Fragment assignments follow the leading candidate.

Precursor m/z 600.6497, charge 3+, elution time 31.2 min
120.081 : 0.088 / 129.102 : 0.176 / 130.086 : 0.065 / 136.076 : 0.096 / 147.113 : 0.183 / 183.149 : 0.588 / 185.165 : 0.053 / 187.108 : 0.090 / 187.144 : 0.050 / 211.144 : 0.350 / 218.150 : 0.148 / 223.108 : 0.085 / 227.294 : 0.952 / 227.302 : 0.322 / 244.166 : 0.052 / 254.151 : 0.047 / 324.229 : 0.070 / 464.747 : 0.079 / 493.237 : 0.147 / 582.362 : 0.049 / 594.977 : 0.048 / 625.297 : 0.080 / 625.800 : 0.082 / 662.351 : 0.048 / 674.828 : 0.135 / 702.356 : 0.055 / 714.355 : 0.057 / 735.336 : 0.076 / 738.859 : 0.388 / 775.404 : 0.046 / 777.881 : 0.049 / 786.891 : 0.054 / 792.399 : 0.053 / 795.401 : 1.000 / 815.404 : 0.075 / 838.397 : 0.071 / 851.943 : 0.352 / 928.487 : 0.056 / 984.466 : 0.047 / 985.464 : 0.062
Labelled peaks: {"147.113": "y1", "218.150": "y2", "735.336": "y6", "625.297": "y10^2", "674.828": "y11^2", "738.859": "y12^2", "795.401": "y13^2", "851.943": "y14^2", "211.144": "b2", "324.229": "b3", "662.351": "b11^2", "129.102": "y1-H2O", "130.086": "y1-NH3", "786.891": "y13-NH3^2", "183.149": "a2", "594.977": "precursor-NH3^3", "625.800": "y10^2 iso1"}
Candidate peptides:
1. PLLQVTRQEEEMQAK	99%
Modified residues: none | Formula: C76H130N22O26S | Calculated monoisotopic mass: 1798.9247 Da | Share of listed intensity explained: 59% | Bonds covered: 9 of 14 | Protein's organism: Homo sapiens | Order taken from the database: T6-E9, M12-Q13

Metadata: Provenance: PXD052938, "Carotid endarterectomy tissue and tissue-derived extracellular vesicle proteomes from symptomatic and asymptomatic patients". The sample originates from Homo sapiens. Tissue was pulverised and extracted in RIPA buffer. EVs were isolated by collagenase digestion, size exclusion chromatography and density gradient ultracentrifugation. Digestion used the PreOmics iST kit (Lys-C/trypsin). Label-free LC-MS/MS was run on an Orbitrap Exploris 480. enzyme=trypsin. Data were collected with HCD fragmentation on Orbitrap Exploris 480.